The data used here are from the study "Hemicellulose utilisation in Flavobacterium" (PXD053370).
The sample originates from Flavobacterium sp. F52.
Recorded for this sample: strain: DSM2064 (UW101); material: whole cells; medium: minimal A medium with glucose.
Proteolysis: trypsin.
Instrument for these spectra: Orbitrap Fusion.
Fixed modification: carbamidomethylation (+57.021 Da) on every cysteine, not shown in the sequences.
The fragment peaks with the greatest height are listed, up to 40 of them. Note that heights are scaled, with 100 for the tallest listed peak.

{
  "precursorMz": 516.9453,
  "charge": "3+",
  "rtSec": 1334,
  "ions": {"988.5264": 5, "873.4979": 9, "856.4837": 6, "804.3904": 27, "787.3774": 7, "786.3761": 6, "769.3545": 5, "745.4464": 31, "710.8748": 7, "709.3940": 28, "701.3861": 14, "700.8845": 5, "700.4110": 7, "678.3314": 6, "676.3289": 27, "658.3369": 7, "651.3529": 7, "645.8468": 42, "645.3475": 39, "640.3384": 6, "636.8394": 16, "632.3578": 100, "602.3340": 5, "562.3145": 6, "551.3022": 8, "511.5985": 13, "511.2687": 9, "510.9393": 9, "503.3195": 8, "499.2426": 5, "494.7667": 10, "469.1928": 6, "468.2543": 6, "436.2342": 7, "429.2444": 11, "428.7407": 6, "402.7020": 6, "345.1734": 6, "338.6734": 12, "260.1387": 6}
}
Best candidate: MKSTLDQIEDIKK [99%]
Precursor error: -5.7 ppm; Matched intensity: 79%; Backbone bonds with an ion: 8 of 12; Stretches of unproven order: S3-T4, D10-K13
Peaks accounted for:
ion	m/z
b2	260.1387
b6^2	338.6734
b7^2	402.7020
y7-NH3^2	428.7407
y8^2	494.7667
y4	503.3195
precursor-H2O^3	510.9393
precursor-NH3^3	511.2687
precursor-NH3^3 isotope	511.5985
y9^2	551.3022
y5	632.3578
y11-NH3^2	636.8394
y11^2	645.3475
y11^2 isotope	645.8468
b6	676.3289
y12-NH3^2	700.8845
y12^2	709.3940
y6	745.4464
b7-H2O	786.3761
b7	804.3904
y7-NH3	856.4837
y7	873.4979
y8	988.5264